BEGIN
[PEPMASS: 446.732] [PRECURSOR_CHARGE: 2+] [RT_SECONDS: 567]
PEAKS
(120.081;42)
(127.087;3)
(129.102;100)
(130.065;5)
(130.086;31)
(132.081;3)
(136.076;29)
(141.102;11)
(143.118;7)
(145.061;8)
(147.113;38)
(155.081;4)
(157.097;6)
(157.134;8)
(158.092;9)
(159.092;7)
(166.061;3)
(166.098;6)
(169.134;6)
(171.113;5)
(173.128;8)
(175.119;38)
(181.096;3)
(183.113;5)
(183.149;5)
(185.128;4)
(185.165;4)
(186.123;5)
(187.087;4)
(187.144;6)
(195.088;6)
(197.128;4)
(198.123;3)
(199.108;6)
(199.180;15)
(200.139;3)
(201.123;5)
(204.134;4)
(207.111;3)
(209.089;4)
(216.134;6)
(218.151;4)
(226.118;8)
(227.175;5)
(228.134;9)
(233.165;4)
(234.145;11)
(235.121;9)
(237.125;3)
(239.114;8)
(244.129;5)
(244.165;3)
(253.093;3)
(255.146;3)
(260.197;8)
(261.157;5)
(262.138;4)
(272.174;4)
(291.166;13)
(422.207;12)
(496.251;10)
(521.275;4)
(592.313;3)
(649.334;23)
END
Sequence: SGVGAVMGSK
P(correct): 99%
Other contenders: none found
Mods: none | Calculated mass: 891.4484 Da | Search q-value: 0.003 | Precursor neutral mass: 891.449 Da | Order taken from the database: S1-G2
What each peak is: 129.102 y1-H2O, 130.086 y1-NH3, 145.061 b2, 147.113 y1, 216.134 a3, 226.118 b3-H2O, 228.134 int. VGA, 234.145 y2, 244.129 b3, 291.166 y3, 422.207 y4, 521.275 y5, 592.313 y6, 649.334 y7

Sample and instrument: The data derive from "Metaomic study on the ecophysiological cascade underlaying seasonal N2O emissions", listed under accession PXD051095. Long-term metaproteomics, resolved with metagenomes, was combined with ex situ kinetic tests to study the ecophysiology of a nitrous oxide (N2O)-emitting wastewater treatment plant community across seasons. The aim was to find the environmental and operational triggers of nitrification imbalance that lead to N2O emissions. Runs are activated sludge biomass samples collected over time. The sample: organism: wastewater treatment plant microbial community; extract: total protein, tryptic peptides. Proteins were subjected to digestion with trypsin. These are HCD spectra acquired on Q Exactive Plus.